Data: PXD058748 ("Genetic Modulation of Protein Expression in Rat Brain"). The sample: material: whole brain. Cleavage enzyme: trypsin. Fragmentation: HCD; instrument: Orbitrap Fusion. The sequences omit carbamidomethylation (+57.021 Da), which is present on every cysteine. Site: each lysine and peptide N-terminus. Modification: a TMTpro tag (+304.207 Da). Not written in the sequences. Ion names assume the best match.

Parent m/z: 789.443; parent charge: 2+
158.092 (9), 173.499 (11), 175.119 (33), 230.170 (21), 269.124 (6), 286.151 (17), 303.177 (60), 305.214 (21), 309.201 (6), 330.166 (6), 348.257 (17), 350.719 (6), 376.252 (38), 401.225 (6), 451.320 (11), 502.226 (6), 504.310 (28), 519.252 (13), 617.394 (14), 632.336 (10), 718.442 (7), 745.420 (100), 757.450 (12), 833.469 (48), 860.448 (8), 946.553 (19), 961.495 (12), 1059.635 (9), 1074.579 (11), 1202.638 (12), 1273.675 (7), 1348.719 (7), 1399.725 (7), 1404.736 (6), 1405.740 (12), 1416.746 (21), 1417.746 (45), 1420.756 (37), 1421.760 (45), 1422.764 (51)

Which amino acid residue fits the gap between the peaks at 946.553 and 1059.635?
For a gap of 113.082, the match is leucine or isoleucine (L/I), with residue mass 113.084.

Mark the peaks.
175.119 [y1], 303.177 [y2], 519.252 [y4], 632.336 [y5], 745.420 [y6], 860.448 [y7], 961.495 [y8], 1074.579 [y9], 1202.638 [y10], 376.252 [b1], 504.310 [b2], 617.394 [b3], 718.442 [b4], 833.469 [b5], 946.553 [b6], 1059.635 [b7], 158.092 [y1-NH3], 286.151 [y2-NH3], 502.226 [y4-NH3], 348.257 [a1], 330.166 [internal LTD], 305.214 [whole tag]

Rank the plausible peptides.
AQLTDLLSEQR (confidence 99%)

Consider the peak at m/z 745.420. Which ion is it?
The peak at m/z 745.420 comes from y6, that is, the last 6 residues (LLSEQR), charge 1+.

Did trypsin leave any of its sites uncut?
No, none.

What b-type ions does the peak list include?
b1, b2, b3, b4, b5, b6 and b7.